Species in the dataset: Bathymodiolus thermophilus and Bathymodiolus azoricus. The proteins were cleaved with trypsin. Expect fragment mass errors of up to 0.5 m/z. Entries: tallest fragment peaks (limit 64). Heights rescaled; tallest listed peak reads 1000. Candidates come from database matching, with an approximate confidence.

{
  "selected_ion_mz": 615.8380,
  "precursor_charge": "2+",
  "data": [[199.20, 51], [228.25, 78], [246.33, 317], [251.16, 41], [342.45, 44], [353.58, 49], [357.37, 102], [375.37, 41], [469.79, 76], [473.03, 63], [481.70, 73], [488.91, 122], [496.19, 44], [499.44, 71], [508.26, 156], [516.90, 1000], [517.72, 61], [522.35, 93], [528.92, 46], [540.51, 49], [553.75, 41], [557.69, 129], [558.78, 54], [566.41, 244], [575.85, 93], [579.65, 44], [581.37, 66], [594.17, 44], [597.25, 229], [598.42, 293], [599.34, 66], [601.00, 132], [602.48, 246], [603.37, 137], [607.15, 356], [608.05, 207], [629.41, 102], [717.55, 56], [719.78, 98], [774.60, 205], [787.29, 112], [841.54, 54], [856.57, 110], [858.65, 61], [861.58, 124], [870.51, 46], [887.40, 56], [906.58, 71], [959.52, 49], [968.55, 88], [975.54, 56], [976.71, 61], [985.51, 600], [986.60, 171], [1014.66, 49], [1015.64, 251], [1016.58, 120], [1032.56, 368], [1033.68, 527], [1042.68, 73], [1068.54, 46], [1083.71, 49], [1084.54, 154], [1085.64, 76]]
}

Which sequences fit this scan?
VVGNSGDKVEVK
Match confidence: 99%

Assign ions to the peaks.
b_2 at 199.20 | y_2 at 246.33 | a_4 at 342.45 | y_3-H2O at 357.37 | y_3 at 375.37 | y_10^2 at 516.90 | y_11^2 at 566.41 | y_5 at 602.48 | precursor-H2O^2 at 607.15 | b_7 at 629.41 | y_6 at 717.55 | y_7 at 774.60 | b_9 at 856.57 | y_8 at 861.58 | b_10-NH3 at 968.55 | y_9 at 975.54 | b_10 at 985.51 | b_10 iso1 at 986.60 | y_10-H2O at 1014.66 | y_10-NH3 at 1015.64 | y_10-NH3 iso1 at 1016.58 | y_10 at 1032.56 | b_11 at 1084.54 | b_11 iso1 at 1085.64

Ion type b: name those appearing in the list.
b2, b7, b9, b10 and b11.